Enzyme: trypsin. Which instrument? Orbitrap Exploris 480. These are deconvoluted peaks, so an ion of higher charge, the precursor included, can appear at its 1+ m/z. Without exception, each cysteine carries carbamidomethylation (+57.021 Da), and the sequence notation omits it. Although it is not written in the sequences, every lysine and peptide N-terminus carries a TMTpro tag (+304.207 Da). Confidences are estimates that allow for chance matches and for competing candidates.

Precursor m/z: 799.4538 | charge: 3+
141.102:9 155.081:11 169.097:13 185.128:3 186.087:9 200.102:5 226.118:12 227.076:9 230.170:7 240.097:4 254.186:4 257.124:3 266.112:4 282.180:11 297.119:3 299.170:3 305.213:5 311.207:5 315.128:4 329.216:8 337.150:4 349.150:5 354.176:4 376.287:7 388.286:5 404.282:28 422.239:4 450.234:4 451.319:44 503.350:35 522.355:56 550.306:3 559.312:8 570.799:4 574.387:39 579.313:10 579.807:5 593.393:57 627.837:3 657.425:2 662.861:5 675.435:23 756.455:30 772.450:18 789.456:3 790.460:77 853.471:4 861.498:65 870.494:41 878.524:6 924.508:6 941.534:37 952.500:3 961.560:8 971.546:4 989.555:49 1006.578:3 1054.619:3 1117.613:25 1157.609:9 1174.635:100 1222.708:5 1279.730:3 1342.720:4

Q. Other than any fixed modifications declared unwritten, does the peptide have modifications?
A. No, none.

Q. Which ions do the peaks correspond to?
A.
| m/z | ion |
|---|---|
| 141.102 | int(PA-CO) |
| 155.081 | int(GP) |
| 169.097 | int(PA) |
| 185.128 | int(AL) |
| 186.087 | int(QG) |
| 200.102 | int(AQ) |
| 226.118 | int(GPA) |
| 257.124 | int(QQ) |
| 282.180 | int(PAL) |
| 299.170 | int(LAN) |
| 305.213 | tag ion |
| 315.128 | int(DAQ) |
| 349.150 | int(ANY) |
| 354.176 | int(QGPA) |
| 376.287 | a1 |
| 404.282 | b1 |
| 451.319 | y1 |
| 503.350 | b2 |
| 522.355 | y2 |
| 574.387 | b3 |
| 593.393 | y3 |
| 657.425 | b4-H2O |
| 675.435 | b4 |
| 756.455 | y4 |
| 772.450 | b5-H2O |
| 790.460 | b5 |
| 853.471 | y5-NH3 |
| 861.498 | b6 |
| 870.494 | y5 |
| 924.508 | y6-NH3 |
| 941.534 | y6 |
| 961.560 | a7 |
| 971.546 | b7-H2O |
| 989.555 | b7 |
| 1054.619 | y7 |
| 1117.613 | b8 |
| 1157.609 | b9-NH3 |
| 1174.635 | b9 |
| 1222.708 | y9 |
| 1279.730 | y10 |
| 1342.720 | b11 |

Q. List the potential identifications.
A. VVATDAQQGPALANYAAK
Reliability: near certain
Other candidates: none

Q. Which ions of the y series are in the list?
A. y1, y2, y3, y4, y5, y6, y7, y9 and y10.

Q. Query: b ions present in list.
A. b1, b2, b3, b4, b5, b6, b7, b8, b9 and b11.

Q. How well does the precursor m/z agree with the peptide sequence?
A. theoretical_mz=799.4525; error=+1.6 ppm.